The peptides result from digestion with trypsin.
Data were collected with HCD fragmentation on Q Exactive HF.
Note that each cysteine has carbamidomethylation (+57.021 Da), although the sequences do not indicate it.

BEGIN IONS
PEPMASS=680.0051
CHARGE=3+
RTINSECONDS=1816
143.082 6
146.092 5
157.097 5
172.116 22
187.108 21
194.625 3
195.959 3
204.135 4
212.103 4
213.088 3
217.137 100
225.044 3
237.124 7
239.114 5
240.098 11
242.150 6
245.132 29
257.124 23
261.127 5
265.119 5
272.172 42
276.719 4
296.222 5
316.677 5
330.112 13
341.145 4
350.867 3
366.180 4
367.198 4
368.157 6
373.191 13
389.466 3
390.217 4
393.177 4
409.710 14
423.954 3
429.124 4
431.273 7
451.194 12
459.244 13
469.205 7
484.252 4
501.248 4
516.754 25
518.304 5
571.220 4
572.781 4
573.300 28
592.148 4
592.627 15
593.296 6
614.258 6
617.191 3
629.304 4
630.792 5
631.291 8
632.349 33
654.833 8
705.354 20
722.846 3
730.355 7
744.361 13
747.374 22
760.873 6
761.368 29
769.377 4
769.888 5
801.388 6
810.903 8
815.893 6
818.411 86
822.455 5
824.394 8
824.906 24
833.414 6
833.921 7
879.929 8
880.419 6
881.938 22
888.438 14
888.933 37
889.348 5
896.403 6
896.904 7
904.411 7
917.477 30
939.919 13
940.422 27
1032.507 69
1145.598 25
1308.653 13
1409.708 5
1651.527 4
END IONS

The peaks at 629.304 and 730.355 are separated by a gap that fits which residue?
The separation is 101.051, consistent with threonine (T) at residue mass 101.048.

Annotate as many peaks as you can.
mz,ion
217.137,a2
237.124,internal TY-CO
242.150,internal IQ
245.132,b2
257.124,internal QQ
265.119,internal TY
316.677,y6++
373.191,b3
393.177,internal QTY
409.710,y8++
431.273,y4
459.244,y9++
501.248,b4
516.754,y10++
518.304,y5
573.300,y11++
629.304,b5
632.349,y6
654.833,y12++
705.354,y13++
730.355,b6
747.374,y7
760.873,y14-NH3++
769.377,y14++
801.388,y8-NH3
818.411,y8
824.906,y15-NH3++
833.414,y15++
833.921,y15++ iso1
888.438,y16-H2O++
888.933,y16-NH3++
917.477,y9
1032.507,y10
1145.598,y11
1308.653,y12
1409.708,y13

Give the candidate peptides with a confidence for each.
* MIQQQTYLN[+0.9840]VADNSGARK	confident

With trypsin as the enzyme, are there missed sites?
Count: 1. Location: after R17.

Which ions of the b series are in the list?
b2, b3, b4, b5 and b6.

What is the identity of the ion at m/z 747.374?
It is y7 at m/z 747.374: the last 7 residues (DNSGARK), charge 1+.